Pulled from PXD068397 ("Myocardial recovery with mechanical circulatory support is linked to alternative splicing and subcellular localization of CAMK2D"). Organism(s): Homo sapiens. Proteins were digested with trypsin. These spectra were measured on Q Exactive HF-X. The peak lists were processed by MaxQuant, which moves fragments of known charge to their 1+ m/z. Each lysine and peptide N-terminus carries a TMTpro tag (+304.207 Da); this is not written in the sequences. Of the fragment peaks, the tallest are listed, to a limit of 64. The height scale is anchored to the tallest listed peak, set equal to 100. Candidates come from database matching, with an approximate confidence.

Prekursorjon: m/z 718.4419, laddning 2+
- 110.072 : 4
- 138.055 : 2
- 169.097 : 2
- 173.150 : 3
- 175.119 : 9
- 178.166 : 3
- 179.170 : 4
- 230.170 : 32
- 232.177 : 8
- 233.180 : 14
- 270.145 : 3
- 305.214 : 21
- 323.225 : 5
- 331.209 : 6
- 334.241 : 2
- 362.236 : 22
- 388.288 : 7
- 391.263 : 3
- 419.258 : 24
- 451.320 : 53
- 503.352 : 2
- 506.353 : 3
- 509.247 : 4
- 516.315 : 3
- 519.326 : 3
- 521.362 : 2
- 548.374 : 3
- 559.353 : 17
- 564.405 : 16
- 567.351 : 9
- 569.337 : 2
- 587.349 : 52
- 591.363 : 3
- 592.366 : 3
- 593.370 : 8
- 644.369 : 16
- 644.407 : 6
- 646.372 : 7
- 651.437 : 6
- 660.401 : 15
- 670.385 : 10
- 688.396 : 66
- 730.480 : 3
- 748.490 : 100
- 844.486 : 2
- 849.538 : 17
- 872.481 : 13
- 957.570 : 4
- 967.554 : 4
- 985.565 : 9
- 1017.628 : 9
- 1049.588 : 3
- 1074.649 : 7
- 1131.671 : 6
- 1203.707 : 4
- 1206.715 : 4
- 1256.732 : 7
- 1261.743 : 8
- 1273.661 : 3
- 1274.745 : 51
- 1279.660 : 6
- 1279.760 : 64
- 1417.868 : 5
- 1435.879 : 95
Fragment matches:
| m/z | ion |
|---|---|
| 451.320 | y1 |
| 564.405 | y2 |
| 651.437 | y3 |
| 748.490 | y4 |
| 849.538 | y5 |
| 1017.628 | y7 |
| 1074.649 | y8 |
| 362.236 | b1 |
| 419.258 | b2 |
| 516.315 | b3 |
| 587.349 | b4 |
| 688.396 | b5 |
| 872.481 | b7 |
| 985.565 | b8 |
| 730.480 | y4-H2O |
| 569.337 | b4-H2O |
| 670.385 | b5-H2O |
| 967.554 | b8-H2O |
| 334.241 | a1 |
| 391.263 | a2 |
| 559.353 | a4 |
| 660.401 | a5 |
| 844.486 | a7 |
| 957.570 | a8 |
| 1435.879 | parent |
| 169.097 | internal PA |
| 270.145 | internal PAT |
| 305.214 | whole tag |
Peptide matches: {"GGPATPSLK": "99%"}
Molecular formula: C52[13C]14H112N12[15N]4O18
Precursor error: +0.1 ppm
Share of listed intensity explained: 64%
Backbone bonds with an ion: 8 of 8
Protein match: Nascent polypeptide-associated complex subunit alpha, muscle-specific form (NACA, E9PAV3)
Precursor neutral mass: 1434.869 Da